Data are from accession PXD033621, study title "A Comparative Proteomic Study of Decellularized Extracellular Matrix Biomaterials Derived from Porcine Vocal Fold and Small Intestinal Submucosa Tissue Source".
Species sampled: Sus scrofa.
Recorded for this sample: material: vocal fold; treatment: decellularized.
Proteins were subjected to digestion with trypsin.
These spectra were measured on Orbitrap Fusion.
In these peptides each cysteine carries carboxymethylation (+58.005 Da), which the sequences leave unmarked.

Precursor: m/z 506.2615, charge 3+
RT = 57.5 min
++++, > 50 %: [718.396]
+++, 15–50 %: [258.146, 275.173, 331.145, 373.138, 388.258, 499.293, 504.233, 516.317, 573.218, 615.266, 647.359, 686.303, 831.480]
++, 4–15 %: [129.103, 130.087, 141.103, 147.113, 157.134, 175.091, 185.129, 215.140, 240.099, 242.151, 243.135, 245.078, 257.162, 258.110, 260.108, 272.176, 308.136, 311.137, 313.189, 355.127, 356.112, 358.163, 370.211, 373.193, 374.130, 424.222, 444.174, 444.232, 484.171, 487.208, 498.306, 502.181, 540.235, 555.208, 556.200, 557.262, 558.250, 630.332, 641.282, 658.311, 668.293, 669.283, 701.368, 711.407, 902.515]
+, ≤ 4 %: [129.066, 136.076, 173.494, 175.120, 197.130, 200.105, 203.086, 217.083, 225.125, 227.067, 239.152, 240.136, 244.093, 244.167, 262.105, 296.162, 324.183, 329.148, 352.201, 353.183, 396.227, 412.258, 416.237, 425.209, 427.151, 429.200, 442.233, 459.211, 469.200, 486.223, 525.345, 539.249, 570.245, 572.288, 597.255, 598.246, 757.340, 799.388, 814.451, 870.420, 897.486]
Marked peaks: 129.103 y1-H2O+, 130.087 y1-NH3+, 147.113 y1+, 157.134 int(AL-CO), 175.091 int(AM-CO), 185.129 int(AL), 200.105 int(QA), 203.086 int(AM), 215.140 a2+, 217.083 int(ED-CO), 225.125 b2-H2O+, 227.067 int(ED-H2O), 240.099 int(EQ-H2O), 242.151 int(QL), 243.135 b2+, 245.078 int(ED), 257.162 y2-H2O+, 258.110 int(EQ), 258.146 y2-NH3+, 260.108 int(MQ), 275.173 y2+, 311.137 int(EQA-H2O), 313.189 int(QAL), 324.183 y5++, 329.148 int(EQA), 331.145 int(AMQ), 355.127 int(DEQ-H2O), 358.163 b3+, 370.211 int(QLQ), 373.138 int(DEQ), 373.193 int(MQL), 388.258 y3+, 442.233 int(EQAL), 444.174 int(DEQA), 444.232 int(LAMQ), 459.211 a4+, 469.200 b4-H2O+, 487.208 b4+, 498.306 y4-H2O+, 499.293 y4-NH3+, 502.181 int(EDEQ), 516.317 y4+, 597.255 b5-H2O+, 615.266 b5+, 630.332 y5-NH3+, 647.359 y5+, 658.311 a6+, 668.293 b6-H2O+, 669.283 b6-NH3+, 686.303 b6+, 701.368 y6-NH3+, 718.396 y6+, 799.388 b7+, 814.451 y7-NH3+, 831.480 y7+, 870.420 b8+, 902.515 y8+
Proposed peptide: IEDEQALAMQLQK
P(correct): 0.99
Mods: none
Molecular formula: C64H109N17O23S
Theoretical neutral mass: 1515.7603 Da
Precursor error: +1.6 ppm
Cleavages seen: 11 of 12
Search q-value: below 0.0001
Order not shown by the fragments: I1-E2
Probably co-isolated: IWADIPAPK (2+, m/z 505.79): 244.167 y2+, 412.258 y4+, 525.345 y5+, 711.407 y7+, 897.486 y8+